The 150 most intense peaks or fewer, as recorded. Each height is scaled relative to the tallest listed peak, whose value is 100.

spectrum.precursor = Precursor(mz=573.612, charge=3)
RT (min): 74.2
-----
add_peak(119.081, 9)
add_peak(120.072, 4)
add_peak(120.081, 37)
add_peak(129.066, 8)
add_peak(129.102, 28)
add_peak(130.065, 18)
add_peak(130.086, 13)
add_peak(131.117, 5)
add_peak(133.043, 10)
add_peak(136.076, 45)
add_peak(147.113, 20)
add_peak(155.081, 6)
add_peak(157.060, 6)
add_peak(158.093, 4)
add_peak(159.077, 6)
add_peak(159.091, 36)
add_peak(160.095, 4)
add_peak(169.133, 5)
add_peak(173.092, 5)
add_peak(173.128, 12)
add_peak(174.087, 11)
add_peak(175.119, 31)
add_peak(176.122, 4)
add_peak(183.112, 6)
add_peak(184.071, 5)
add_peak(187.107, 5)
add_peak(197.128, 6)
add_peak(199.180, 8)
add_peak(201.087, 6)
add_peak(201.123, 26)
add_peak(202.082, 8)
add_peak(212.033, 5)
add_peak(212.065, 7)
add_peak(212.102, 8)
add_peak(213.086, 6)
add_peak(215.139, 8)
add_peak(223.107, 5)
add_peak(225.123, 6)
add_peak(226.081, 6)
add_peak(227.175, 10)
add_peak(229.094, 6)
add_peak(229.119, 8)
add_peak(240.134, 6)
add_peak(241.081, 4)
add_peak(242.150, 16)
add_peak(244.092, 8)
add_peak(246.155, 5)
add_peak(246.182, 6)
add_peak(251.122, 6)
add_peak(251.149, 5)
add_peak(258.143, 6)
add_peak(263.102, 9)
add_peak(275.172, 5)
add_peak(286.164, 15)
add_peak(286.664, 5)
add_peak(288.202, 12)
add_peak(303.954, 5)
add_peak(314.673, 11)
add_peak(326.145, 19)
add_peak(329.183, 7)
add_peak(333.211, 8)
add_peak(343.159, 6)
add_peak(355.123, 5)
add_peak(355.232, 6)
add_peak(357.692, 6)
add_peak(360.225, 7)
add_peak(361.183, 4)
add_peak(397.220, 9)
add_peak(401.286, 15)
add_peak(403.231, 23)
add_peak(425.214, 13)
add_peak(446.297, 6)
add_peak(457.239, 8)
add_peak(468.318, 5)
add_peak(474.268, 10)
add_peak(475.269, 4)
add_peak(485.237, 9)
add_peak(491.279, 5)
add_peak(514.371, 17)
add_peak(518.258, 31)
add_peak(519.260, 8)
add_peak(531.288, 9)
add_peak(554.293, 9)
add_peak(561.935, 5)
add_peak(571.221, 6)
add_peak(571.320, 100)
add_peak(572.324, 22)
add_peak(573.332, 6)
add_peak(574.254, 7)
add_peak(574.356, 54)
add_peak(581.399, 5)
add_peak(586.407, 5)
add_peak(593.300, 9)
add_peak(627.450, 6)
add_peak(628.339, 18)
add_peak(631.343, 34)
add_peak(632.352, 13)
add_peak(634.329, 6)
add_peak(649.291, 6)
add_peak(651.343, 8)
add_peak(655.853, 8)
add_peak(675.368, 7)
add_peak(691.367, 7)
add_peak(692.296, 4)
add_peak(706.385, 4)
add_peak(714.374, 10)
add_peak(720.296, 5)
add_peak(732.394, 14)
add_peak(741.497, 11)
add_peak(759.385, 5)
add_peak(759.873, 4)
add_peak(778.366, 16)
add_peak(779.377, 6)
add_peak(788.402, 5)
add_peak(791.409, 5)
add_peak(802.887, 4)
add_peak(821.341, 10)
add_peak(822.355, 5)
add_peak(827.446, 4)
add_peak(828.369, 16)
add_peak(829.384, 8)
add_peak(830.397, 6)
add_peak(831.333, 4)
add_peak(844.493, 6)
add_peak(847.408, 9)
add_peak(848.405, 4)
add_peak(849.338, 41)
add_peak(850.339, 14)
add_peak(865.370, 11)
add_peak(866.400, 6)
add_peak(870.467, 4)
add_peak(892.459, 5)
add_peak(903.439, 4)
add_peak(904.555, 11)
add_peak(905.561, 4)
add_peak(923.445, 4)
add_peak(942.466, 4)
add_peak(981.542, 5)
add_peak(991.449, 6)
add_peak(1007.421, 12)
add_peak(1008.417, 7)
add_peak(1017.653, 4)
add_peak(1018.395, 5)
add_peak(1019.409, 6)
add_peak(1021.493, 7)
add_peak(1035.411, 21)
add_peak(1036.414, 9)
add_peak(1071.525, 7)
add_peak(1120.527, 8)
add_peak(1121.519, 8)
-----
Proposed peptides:
1. NSSYFVEWIPNNVK with a sodium ion in place of a proton (+21.982 Da); the site is not settled 90%
Measured neutral mass: 1717.814 Da
Ions assigned: F immonium at 120.081 | y(1)-H2O+ at 129.102 | y(1)-NH3+ at 130.086 | Y immonium at 136.076 | y(1)+ at 147.113 | W immonium at 159.091 | W immonium iso1 at 160.095 | a(2)+ at 174.087 | b(2)-H2O+ at 184.071 | b(2)+ at 202.082 | y(2)+ at 246.182 | y(5)++ at 286.164 | y(5)++ iso1 at 286.664 | int(PNN) at 326.145 | y(3)+ at 360.225 | int(WIP) at 397.220 | int(PNNV) at 425.214 | y(4)-NH3+ at 457.239 | y(4)+ at 474.268 | y(4)+ iso1 at 475.269 | y(5)-NH3+ at 554.293 | y(5)+ at 571.320 | y(5)+ iso1 at 572.324 | y(5)+ iso2 at 573.332 | y(10)++ at 634.329 | y(13)++ at 802.887 | a(7)+ at 821.341 | b(7)-H2O+ at 831.333 | b(7)+ at 849.338 | b(7)+ iso1 at 850.339 | a(8)+ at 1007.421 | a(8)+ iso1 at 1008.417 | b(8)-NH3+ at 1018.395 | b(8)+ at 1035.411 | b(8)+ iso1 at 1036.414

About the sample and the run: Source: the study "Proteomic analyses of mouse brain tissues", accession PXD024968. Organism: Mus musculus. Proteins were subjected to digestion with trypsin. The instrument was Q Exactive HF, and the fragmentation method was HCD.